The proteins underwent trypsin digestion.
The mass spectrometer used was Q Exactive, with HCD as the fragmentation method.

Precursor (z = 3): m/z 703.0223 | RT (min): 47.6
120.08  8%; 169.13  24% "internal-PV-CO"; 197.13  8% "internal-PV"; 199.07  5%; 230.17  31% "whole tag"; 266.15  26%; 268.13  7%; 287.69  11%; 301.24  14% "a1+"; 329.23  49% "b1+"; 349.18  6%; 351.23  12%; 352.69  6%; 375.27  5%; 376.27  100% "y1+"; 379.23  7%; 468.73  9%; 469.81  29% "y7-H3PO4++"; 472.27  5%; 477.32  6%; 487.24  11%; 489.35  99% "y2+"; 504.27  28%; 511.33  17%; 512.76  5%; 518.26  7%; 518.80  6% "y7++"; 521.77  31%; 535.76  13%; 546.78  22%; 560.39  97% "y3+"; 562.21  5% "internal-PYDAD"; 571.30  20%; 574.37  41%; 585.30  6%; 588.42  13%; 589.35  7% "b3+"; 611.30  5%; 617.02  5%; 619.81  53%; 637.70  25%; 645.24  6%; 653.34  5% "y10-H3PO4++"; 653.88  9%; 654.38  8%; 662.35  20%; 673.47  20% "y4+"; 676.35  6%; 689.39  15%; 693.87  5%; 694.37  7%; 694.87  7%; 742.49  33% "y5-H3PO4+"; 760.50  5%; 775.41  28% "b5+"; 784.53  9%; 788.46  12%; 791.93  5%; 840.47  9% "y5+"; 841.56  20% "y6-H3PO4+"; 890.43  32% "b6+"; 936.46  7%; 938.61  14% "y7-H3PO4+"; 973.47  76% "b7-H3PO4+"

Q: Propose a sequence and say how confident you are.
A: {"[TMT6plex]-VPYDADT[Phospho]PVS[Phospho]IALK[TMT6plex]": 0.99}

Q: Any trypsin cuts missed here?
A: There are none.

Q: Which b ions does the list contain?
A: b1, b3, b5 and b6.